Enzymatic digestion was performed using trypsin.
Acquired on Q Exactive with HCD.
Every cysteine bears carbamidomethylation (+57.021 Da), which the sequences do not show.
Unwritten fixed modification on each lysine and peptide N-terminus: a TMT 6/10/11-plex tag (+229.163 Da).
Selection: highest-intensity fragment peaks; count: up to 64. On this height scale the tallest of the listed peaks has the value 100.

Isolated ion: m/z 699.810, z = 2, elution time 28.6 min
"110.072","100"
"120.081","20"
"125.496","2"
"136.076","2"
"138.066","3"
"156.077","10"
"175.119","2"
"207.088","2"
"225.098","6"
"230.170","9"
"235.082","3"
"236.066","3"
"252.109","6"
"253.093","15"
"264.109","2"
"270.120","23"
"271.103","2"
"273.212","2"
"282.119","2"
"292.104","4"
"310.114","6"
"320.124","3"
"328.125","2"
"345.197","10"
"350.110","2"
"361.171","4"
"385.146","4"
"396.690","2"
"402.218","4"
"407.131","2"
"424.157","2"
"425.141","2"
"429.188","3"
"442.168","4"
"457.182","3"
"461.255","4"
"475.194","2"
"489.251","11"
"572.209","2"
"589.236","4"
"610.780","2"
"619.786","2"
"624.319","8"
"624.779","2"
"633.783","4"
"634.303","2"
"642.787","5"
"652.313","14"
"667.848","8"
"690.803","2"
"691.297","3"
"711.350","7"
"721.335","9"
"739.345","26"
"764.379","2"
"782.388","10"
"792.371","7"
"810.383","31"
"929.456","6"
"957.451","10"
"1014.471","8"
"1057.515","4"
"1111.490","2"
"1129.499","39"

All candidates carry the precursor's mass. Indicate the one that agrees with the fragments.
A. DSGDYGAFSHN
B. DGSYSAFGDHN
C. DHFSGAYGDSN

DGSYSAFGDHN, choice B. b and y ions matched to peaks: 5 for A, 14 for B and 2 for C.

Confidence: firm
Labelled peaks:
Imm-H	110.072
Imm-F	120.081
Imm-Y	136.076
intact tag	230.170
y2-H2O	252.109
y2-NH3	253.093
y2	270.120
int GDH	310.114
int FGD	320.124
b1	345.197
y3	385.146
b2	402.218
y4-H2O	424.157
y4-NH3	425.141
y4	442.168
int FGDH	457.182
a3	461.255
b3	489.251
y5-NH3	572.209
y5	589.236
a4	624.319
b10-H2O++	624.779
b10++	633.783
b4-H2O	634.303
b4	652.313
prec-H2O++	690.803
prec-NH3++	691.297
a5	711.350
b5-H2O	721.335
b5	739.345
a6	782.388
b6-H2O	792.371
b6	810.383
a7	929.456
b7	957.451
b8	1014.471
b9-H2O	1111.490
b9	1129.499